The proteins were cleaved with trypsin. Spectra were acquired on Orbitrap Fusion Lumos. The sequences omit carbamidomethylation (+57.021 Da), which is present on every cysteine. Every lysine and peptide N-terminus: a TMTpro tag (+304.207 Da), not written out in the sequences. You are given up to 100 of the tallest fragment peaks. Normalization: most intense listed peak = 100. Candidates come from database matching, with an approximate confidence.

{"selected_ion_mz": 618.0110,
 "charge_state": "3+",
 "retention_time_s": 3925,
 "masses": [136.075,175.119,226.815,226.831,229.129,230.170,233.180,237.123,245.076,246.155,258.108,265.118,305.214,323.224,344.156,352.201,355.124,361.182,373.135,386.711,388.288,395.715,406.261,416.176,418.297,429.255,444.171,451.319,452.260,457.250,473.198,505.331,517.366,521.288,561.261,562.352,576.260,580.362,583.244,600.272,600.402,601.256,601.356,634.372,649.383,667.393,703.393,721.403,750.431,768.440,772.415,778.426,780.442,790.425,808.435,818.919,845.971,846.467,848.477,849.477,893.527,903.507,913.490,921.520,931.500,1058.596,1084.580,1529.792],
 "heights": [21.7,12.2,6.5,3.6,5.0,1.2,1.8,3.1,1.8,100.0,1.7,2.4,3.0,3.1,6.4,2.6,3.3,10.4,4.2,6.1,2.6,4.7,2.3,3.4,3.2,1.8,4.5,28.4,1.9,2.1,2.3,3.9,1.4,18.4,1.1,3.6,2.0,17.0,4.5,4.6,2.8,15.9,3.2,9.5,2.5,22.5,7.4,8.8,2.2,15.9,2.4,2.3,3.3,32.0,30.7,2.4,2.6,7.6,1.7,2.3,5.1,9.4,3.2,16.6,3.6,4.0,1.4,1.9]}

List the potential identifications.
1) TN[Deamidated]LSSLYTSEK (confidence 0.99)

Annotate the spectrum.
ion	m/z
imm Y	136.075
int. YT-CO	237.123
int. YT	265.118
tag ion	305.214
b1	406.261
y1	451.319
y5-H2O^2	457.250
b2	521.288
y2-H2O	562.352
y2	580.362
b3	634.372
y3-H2O	649.383
y3	667.393
b4-H2O	703.393
b4	721.403
y4-H2O	750.431
y4	768.440
a5	780.442
b5-H2O	790.425
b5	808.435
a6	893.527
b6-H2O	903.507
y5-H2O	913.490
b6	921.520
y5	931.500
b7	1084.580

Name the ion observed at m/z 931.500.
m/z 931.500 = y5; the last 5 residues (YTSEK), charge 1+.

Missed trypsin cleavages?
Zero missed sites.

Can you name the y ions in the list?
y1, y2, y3, y4 and y5.